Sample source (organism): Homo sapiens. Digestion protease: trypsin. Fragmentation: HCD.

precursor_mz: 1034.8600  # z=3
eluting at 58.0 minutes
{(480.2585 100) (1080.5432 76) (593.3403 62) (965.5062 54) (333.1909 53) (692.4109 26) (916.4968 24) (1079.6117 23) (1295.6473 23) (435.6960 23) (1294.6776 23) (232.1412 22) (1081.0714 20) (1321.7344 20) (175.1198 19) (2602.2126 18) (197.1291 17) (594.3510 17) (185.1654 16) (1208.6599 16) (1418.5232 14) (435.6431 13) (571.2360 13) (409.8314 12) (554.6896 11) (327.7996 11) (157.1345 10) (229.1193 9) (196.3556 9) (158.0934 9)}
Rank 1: ALQDLGLRIVEIGDEN(+0.98)ATLDGTDVLFTGR (less likely); or ALQDLGLRIVEIGDENATLDGTDVLFTGR with an M+1 precursor (less likely); or ALQ(+0.98)DLGLRIVEIGDENATLDGTDVLFTGR (less likely)
Measured neutral mass: 3101.558 Da
Matched peaks (best match): 157.13 -> a2; 158.09 -> y1-NH3; 175.12 -> y1; 229.12 -> internal DL; 232.14 -> y2; 333.19 -> y3; 480.26 -> y4; 593.34 -> y5; 692.41 -> y6; 965.51 -> y9; 1080.54 -> y10; 1294.68 -> y12